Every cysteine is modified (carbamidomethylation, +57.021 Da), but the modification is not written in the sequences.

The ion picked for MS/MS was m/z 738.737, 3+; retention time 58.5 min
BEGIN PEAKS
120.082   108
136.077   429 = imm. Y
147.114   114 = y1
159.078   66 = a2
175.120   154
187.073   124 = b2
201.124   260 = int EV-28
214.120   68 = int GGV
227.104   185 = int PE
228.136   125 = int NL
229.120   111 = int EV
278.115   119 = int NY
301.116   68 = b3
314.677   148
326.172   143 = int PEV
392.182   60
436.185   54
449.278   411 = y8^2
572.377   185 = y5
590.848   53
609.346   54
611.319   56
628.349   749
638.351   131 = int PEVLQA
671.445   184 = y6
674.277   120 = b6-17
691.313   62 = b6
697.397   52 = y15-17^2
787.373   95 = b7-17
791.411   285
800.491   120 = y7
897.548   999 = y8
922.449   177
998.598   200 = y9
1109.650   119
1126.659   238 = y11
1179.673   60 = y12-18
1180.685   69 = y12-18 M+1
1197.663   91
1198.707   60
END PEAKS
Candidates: {"GENYNLLGGVAGATPEVLQALK": "almost certain"}
Modified residues: none | Chemical formula: C98H160N26O32 | Bond coverage: 10 of 21 | Source protein: Arylsulfatase A (ARSA, P15289) | Precursor neutral mass: 2213.189 Da

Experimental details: Species: Homo sapiens. Ions fragmented via HCD.